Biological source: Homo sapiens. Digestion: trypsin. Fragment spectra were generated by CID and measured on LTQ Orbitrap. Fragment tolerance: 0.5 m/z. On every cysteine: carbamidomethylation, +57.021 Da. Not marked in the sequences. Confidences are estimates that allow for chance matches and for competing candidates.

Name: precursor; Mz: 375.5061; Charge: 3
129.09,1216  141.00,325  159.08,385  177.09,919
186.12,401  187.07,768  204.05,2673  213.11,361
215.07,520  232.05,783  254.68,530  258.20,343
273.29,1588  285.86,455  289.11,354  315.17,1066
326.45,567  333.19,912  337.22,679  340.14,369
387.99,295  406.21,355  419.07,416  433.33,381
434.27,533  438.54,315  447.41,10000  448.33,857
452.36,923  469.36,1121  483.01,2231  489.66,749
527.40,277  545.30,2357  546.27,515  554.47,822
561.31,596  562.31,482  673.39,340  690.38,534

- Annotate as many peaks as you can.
  129.09: y1-H2O | 186.12: y2-H2O | 204.05: y2 or a2 | 232.05: b2 | 273.29: y5++ | 289.11: b3 | 315.17: y3-H2O | 333.19: y3 | 337.22: y6++ | 434.27: b4-H2O | 447.41: y8++ | 452.36: b4 or b8-H2O++ | 483.01: y9++ | 545.30: y5 | 546.27: y5 isotope | 673.39: y6

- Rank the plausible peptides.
  CAGYKPDEGK 99%

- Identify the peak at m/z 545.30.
  Peak m/z 545.30 -> y5: the last 5 residues (PDEGK), charge 1+.

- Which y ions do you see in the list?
  y3, y5, y6, y8 and y9.

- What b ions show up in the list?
  b2 and b3.

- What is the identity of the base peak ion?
  The ion y8++ gives the peak at m/z 447.41; it corresponds to the last 8 residues (GYKPDEGK), charge 2+.